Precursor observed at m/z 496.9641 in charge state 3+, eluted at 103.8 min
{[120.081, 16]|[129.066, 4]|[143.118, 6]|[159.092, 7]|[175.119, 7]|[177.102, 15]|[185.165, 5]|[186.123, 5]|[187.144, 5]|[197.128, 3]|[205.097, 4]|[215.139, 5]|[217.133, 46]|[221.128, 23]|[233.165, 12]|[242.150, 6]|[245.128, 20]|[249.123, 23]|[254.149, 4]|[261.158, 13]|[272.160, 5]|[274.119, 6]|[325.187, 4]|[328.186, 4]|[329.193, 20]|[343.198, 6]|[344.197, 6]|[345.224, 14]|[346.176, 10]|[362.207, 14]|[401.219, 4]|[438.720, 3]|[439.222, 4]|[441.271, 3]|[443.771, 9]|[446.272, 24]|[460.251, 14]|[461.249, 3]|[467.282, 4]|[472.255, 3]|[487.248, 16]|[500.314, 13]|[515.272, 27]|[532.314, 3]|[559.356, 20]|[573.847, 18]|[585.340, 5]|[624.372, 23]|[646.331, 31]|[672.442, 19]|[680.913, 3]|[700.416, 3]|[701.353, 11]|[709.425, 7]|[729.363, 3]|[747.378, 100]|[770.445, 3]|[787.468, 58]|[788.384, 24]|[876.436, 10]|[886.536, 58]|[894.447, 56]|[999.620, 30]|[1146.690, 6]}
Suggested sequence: AGLTFLVDLIK(cam)NK
Confidence: moderate, 80%
Competing matches: AGLTFLVDLIKNK(cam) (very low, 10%)
Source protein: Maltose/maltodextrin-binding periplasmic protein (malE, P0AEX9) | Taxon: Escherichia coli
Annotated peaks under the best match: 886.536 y7; 787.468 y6; 999.620 y8; 446.272 y3; 624.372 y10++; 559.356 y4; 672.442 y5; 573.847 y9++; 120.081 immonium F; 362.207 internal-LTF; 500.314 y8++; 261.158 y2; 443.771 y7++; 709.425 y12++; 1146.690 y9; 344.197 internal-LTF-H2O; 242.150 b3; 343.198 b4; 272.160 internal-GLT; 585.340 b6-H2O; 328.186 internal-LVD; 129.066 b2; 325.187 b4-H2O; 254.149 internal-GLT-H2O; 700.416 y12-H2O++; 472.255 b5-H2O; 680.913 y11++; 770.445 y6-NH3; 441.271 internal-LVDL

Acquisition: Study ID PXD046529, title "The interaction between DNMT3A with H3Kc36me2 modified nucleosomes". The sample was prepared from Homo sapiens. Protein cleavage by trypsin. Spectra were acquired on Orbitrap Fusion Lumos.